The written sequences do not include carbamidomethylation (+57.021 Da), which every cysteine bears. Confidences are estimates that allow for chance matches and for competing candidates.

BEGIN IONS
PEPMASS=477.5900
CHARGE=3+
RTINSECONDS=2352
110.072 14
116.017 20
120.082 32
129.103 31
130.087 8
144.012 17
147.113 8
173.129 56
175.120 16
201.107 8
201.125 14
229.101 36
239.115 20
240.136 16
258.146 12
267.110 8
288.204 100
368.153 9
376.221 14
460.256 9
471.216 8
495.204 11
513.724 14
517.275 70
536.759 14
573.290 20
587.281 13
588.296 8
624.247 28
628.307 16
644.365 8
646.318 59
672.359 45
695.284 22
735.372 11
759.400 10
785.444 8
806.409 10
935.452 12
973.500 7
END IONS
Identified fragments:
175.120 y1
288.204 y2
460.256 y4
517.275 y5
646.318 y6
759.400 y7
973.500 y9
201.125 b2
573.290 b5
672.359 b6
785.444 b7
628.307 y6-H2O
173.129 a2
644.365 a6
240.136 int. EK-H2O
258.146 int. EK
Likeliest peptide: SLEKDVLEGGN[+0.9840]LR (firm)
Formula: C60H103N17O23
Theoretical neutral mass: 1429.7413 Da
Error: +4.8 ppm
From protein: Protein Smaug homolog 2 (SAMD4B, Q5PRF9)
Position in protein: 365-377
Species: Homo sapiens

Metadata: Origin (species): Homo sapiens. Proteolysis: trypsin. These are HCD spectra.